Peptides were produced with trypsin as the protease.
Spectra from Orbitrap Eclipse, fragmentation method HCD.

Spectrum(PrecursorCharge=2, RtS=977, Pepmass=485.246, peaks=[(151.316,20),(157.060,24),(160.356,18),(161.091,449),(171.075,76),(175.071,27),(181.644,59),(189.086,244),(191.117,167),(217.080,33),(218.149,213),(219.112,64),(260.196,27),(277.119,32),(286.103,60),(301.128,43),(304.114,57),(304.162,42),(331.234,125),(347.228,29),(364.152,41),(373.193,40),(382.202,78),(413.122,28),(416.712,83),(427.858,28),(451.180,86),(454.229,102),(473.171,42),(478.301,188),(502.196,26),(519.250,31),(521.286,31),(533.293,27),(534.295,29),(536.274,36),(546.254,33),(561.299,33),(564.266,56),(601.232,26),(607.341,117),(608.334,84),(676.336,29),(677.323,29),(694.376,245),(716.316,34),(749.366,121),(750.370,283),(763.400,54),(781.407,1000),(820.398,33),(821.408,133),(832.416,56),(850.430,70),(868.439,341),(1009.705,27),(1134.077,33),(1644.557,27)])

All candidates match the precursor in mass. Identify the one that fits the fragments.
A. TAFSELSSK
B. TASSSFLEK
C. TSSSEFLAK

C, namely TSSSEFLAK.

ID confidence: 99%
Peak identities:
157.06 internal SS-H2O
161.09 a2
171.08 b2-H2O
175.07 internal SS
189.09 b2
217.08 internal SE
218.15 y2
277.12 internal EF
286.10 internal SSE-H2O
304.11 internal SSE
331.23 y3
364.15 internal SEF
382.20 y7-H2O++
451.18 internal SSEF
478.30 y4
607.34 y5
694.38 y6
763.40 y7-H2O
781.41 y7
850.43 y8-H2O
868.44 y8